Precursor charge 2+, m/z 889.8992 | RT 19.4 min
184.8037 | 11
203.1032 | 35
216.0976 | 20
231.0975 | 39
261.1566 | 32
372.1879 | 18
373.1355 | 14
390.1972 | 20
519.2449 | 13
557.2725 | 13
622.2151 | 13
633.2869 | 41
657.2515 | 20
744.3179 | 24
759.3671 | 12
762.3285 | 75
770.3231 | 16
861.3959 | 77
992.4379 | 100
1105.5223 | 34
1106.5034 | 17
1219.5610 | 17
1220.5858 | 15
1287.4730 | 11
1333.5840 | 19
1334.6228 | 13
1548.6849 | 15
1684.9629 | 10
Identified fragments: y(2) at 261.1566; y(3) at 390.1972; y(4) at 519.2449; y(5) at 633.2869; y(6) at 762.3285; y(7) at 861.3959; y(8) at 992.4379; y(9) at 1105.5223; y(10) at 1219.5610; y(13) at 1548.6849; b(2) at 231.0975; y(3)-H2O at 372.1879; y(6)-H2O at 744.3179; b(6)-NH3 at 657.2515; b(7)-NH3 at 770.3231; a(2) at 203.1032; TN internal at 216.0976; ENE internal at 373.1355
Best candidate: TETNNNLMVENEENK (0.99)
Precursor error: +2.8 ppm
Matched intensity: 82%
Measured neutral mass: 1777.784 Da
Residues whose order the peaks leave open: T1-E2, T3-N5, N14-K15

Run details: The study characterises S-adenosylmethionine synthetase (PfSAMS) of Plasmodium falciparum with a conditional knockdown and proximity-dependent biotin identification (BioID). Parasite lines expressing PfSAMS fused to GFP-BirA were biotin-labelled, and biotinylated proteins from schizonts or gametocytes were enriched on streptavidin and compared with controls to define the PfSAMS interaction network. Experimental condition: organism: Plasmodium falciparum; strain: NF54; extract: streptavidin pull-down of biotinylated proteins; method: nanoLC-MS/MS Orbitrap Exploris 480 DDA positive mode. The digest was prepared with trypsin. How were the ions fragmented? By HCD.